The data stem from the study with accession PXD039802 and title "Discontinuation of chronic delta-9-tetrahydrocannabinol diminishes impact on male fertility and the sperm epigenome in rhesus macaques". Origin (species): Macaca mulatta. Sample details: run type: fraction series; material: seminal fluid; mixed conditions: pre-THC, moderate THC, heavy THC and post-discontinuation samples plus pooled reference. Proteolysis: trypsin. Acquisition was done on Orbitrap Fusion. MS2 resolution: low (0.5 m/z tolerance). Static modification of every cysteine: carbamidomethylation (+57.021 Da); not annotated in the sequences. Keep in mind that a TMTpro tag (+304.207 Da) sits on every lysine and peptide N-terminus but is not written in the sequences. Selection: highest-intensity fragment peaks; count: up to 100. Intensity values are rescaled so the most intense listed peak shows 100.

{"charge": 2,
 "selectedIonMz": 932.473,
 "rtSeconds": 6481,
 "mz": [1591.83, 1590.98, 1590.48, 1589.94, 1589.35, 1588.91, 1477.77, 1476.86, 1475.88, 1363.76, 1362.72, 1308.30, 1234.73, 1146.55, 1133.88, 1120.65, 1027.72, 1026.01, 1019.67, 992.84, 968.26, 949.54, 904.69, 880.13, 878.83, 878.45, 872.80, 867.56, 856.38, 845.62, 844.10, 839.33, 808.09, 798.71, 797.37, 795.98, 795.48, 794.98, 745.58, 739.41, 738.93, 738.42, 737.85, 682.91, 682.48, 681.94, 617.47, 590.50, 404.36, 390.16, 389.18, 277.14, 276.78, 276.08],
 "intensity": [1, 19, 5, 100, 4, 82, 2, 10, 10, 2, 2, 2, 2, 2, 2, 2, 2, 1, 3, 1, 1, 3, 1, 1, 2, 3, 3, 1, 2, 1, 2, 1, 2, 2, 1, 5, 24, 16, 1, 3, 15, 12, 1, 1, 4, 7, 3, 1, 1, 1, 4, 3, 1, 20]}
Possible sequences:
1. VWQCGGQLEIIPC: 0.99
Molecular formula: C76[13C]7H131N19[15N]2O23S2 | Calculated mass: 1862.9344 Da | Explained intensity: 32% | Cleavages seen: 3 of 12 | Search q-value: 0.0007 | Specificity: one end was not made by the enzyme | Order not fixed by the main ion series: V1-C4, G5-I10, P12-C13
Identified fragments: 276.08: y2, 389.18: y3, 390.16: y3 M+1, 878.45: b4, 1475.88: b10, 1476.86: b10 M+1, 1588.91: b11